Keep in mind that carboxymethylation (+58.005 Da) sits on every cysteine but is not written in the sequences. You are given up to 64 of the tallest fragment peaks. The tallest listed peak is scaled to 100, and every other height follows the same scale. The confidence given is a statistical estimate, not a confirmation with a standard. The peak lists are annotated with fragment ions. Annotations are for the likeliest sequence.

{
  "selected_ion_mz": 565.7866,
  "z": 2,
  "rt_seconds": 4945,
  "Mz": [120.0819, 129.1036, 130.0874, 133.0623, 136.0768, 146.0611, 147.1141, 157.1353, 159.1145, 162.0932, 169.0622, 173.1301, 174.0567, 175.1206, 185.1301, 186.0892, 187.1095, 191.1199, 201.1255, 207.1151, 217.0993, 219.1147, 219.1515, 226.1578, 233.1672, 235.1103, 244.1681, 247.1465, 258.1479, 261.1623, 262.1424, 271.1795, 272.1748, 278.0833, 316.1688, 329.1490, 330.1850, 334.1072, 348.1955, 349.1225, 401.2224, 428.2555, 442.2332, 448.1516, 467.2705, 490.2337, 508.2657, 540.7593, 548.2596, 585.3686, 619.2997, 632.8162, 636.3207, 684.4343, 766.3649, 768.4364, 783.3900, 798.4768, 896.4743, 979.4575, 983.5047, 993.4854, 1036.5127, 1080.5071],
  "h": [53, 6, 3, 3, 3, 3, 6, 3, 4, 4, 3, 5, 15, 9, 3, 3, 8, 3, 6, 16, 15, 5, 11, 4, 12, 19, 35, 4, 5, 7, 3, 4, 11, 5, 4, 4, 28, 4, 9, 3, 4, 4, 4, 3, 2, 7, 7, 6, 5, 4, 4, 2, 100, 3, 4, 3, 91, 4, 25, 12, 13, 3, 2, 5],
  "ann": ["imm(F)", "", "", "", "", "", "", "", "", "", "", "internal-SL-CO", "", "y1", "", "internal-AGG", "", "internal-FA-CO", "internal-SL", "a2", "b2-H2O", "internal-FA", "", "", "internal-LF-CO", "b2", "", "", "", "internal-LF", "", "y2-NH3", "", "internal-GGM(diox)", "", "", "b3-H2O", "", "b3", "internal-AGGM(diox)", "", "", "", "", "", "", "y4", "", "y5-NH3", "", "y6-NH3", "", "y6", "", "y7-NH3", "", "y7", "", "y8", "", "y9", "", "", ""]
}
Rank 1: FSLFAGGM(diox)LR
Estimated confidence: probable
Other possibilities: none found
Theoretical neutral mass: 1129.5590 Da
Mass error: -0.3 ppm
Explained intensity: 68%
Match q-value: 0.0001
Protein: Beta-1,4-galactosyltransferase 7 (TMED9, A0A8D1JG30)
Position in protein: 129-138
Organism: Sus scrofa
Observed mass: 1129.559 Da

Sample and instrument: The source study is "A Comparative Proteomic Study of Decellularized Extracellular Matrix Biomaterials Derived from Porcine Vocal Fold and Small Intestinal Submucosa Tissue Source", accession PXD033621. The sample was sourced from Sus scrofa. Sample conditions: material: small intestinal submucosa; treatment: decellularized (commercial). Proteins were subjected to digestion with trypsin. The experiment used Orbitrap Fusion as its mass spectrometer.